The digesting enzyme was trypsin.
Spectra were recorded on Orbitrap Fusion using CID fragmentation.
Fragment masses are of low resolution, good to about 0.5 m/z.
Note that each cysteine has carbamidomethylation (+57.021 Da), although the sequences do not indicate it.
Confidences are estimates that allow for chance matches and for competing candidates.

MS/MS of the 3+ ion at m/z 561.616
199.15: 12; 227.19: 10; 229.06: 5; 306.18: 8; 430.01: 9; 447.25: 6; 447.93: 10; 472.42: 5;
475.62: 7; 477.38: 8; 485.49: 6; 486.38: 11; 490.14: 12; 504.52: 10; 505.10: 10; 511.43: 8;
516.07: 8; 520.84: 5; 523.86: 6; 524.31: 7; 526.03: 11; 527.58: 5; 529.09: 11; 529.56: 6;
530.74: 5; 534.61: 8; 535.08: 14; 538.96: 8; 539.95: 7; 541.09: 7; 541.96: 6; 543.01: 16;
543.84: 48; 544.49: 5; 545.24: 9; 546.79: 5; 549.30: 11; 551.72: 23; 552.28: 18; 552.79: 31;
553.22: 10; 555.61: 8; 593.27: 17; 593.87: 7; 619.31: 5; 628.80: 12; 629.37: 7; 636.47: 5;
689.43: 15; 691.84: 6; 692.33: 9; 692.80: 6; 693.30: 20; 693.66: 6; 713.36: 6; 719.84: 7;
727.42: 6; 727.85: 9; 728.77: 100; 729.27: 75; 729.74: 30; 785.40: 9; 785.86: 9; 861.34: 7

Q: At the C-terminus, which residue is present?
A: Arginine, symbol R.

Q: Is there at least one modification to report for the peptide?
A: Nope.

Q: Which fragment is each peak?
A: y(2) = 306.18; y(10)++ = 593.27; y(11)++ = 628.80; y(12)++ = 693.30; y(13)++ = 728.77; y(13)+++ = 486.38; y(14)++ = 785.86; b(2) = 227.19; b(10)++ = 485.49; b(13)++ = 689.43; a(2) = 199.15

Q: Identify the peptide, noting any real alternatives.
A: LLAEAGADLDHRDMR [very high]

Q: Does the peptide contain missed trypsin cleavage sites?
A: 1, on the C-terminal side of R12.

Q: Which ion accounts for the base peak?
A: The signal at m/z 728.77 corresponds to y(13)++, namely the last 13 residues (AEAGADLDHRDMR), charge 2+.

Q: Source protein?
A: Signal recognition particle 43 kDa protein, chloroplastic (CAO, O22265), residues 178 to 192; number of other genes with the same peptide: 3.

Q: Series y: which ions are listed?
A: y2, y10, y11, y12, y13 and y14.